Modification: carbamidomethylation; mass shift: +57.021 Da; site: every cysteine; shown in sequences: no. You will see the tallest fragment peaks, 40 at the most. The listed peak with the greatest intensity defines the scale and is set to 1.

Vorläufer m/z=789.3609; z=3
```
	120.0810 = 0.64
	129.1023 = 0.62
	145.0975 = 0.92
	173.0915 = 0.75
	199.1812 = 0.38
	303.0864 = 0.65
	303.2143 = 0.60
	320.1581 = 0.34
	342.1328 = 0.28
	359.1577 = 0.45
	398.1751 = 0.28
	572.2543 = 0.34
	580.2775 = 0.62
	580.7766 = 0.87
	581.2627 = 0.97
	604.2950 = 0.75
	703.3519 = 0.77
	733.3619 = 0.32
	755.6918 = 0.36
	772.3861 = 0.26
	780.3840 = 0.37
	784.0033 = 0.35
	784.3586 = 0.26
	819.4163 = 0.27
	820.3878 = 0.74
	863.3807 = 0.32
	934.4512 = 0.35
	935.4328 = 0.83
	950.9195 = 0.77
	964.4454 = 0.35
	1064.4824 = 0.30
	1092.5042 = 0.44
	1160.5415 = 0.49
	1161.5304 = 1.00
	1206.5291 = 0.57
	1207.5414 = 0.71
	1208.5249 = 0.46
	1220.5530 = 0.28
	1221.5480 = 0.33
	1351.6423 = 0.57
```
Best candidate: TAFFHVCTQNPQDSQ[+0.9840]WDRK
ID confidence: 85%
Competing matches: TAFFHVCTQNPQ[+0.9840]DSQWDRK (prob. 5%)
Modifications: deamidation on Q15
Chemical formula: C103H148N30O33S
Monoisotopic mass: 2365.0546 Da
Explained intensity: 54%
Backbone bonds with an ion: 12 of 18
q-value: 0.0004
From protein: Cyclic GMP-AMP synthase (CGAS, Q8N884)
Taxon: Homo sapiens
Fragment assignments for the leading candidate: 120.0810 is imm F; 129.1023 is y1-H2O+; 145.0975 is a2+; 173.0915 is b2+; 303.2143 is y2+; 320.1581 is b3+; 572.2543 is y9-NH3++; 580.7766 is y9++; 604.2950 is b5+; 703.3519 is b6+; 733.3619 is y5+; 820.3878 is y6+; 863.3807 is b7+; 935.4328 is y7+; 964.4454 is b8+; 1092.5042 is b9+; 1160.5415 is y9+; 1206.5291 is b10+; 1207.5414 is b10+ 13C

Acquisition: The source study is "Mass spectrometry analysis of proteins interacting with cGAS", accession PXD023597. The sample derives from Homo sapiens. Proteins were proteolysed with trypsin. For these measurements the instrument was LTQ Orbitrap Elite and fragmentation was done by HCD.